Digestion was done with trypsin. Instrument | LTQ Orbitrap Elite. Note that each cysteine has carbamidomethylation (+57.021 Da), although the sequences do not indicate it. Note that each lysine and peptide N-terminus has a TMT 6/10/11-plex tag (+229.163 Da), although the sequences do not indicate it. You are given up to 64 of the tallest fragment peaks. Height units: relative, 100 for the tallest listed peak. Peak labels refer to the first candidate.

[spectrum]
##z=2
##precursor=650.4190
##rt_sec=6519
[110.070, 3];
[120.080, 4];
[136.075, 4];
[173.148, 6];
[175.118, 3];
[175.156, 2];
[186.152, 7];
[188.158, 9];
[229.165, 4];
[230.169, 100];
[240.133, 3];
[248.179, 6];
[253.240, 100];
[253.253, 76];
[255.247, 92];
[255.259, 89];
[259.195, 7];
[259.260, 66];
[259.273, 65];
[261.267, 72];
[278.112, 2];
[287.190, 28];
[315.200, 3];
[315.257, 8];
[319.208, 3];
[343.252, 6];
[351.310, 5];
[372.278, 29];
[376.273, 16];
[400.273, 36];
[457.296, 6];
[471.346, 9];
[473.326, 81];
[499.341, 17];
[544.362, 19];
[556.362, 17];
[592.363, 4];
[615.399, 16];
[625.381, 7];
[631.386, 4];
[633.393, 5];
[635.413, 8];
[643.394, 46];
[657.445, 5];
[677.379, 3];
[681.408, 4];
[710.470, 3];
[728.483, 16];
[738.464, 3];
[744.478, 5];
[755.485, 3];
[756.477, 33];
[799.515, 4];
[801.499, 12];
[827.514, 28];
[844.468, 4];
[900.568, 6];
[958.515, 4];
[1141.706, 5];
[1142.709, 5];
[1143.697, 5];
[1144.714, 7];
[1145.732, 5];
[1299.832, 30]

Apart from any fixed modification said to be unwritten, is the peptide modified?
Modifications to report: none.

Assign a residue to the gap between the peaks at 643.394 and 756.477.
They sit 113.083 apart, and that matches leucine or isoleucine (L/I) (residue mass 113.084).

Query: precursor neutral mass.
That works out to 1298.823 Da: (m/z − 1.00728) × 2.

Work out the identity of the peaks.
- 230.169: whole tag
- 259.195: a(1)
- 287.190: b(1)
- 372.278: a(2)
- 376.273: y(1)
- 400.273: b(2)
- 471.346: a(3)
- 473.326: y(2)
- 499.341: b(3)
- 544.362: y(3)
- 556.362: b(4)
- 615.399: a(5)
- 625.381: b(5)-H2O
- 643.394: b(5)
- 657.445: y(4)
- 728.483: a(6)
- 738.464: b(6)-H2O
- 744.478: y(5)
- 756.477: b(6)
- 799.515: a(7)
- 801.499: y(6)
- 827.514: b(7)
- 900.568: y(7)
- 1299.832: precursor

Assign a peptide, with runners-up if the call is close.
{"GLVGSLAPK": "99%"}
Probable second peptide in the scan: INYGFTK/2 at m/z 650.88, with b(2) 457.296, b(4) 677.379, y(4) 681.408, y(5) 844.468, y(6) 958.515